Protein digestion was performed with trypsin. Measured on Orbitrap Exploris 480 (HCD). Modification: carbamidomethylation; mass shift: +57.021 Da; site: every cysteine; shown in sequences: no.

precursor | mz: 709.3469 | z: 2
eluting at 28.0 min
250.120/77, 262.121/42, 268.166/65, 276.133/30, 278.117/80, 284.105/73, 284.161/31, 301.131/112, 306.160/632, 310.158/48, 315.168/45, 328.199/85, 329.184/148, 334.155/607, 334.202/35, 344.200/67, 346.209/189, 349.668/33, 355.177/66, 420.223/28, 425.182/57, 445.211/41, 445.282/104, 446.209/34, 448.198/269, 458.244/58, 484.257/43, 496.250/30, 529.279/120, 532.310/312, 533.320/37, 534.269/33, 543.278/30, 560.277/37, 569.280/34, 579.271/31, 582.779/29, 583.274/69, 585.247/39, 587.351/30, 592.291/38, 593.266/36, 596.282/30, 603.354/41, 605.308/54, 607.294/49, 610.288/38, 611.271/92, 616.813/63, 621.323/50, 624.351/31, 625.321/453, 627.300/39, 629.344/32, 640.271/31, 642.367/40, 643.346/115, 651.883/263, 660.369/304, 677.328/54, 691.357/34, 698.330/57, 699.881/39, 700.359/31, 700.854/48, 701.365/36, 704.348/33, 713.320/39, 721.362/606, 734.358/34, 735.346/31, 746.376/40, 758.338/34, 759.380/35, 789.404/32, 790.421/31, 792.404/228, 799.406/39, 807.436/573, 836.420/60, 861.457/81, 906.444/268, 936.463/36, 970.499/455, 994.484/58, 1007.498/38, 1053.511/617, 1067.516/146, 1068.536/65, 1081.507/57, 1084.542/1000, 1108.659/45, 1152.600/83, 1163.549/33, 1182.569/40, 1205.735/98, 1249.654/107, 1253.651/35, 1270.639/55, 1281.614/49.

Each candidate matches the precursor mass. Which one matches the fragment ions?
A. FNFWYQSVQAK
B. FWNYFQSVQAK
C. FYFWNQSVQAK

B = FWNYFQSVQAK.

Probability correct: 99%
Interpreted peaks:
- int NY-CO, 250.120
- int FQ, 276.133
- int NY, 278.117
- int WN, 301.131
- a(2), 306.160
- int QSV, 315.168
- y(3)-H2O, 328.199
- y(3)-NH3, 329.184
- b(2), 334.155
- y(3), 346.209
- int NYF, 425.182
- y(4), 445.282
- b(3), 448.198
- y(5), 532.310
- y(9)-NH3++, 534.269
- y(10)-NH3++, 627.300
- y(6)-NH3, 643.346
- y(6), 660.369
- b(5), 758.338
- y(7)-NH3, 790.421
- y(7), 807.436
- y(8), 970.499
- y(9)-NH3, 1067.516
- y(9), 1084.542
- y(10), 1270.639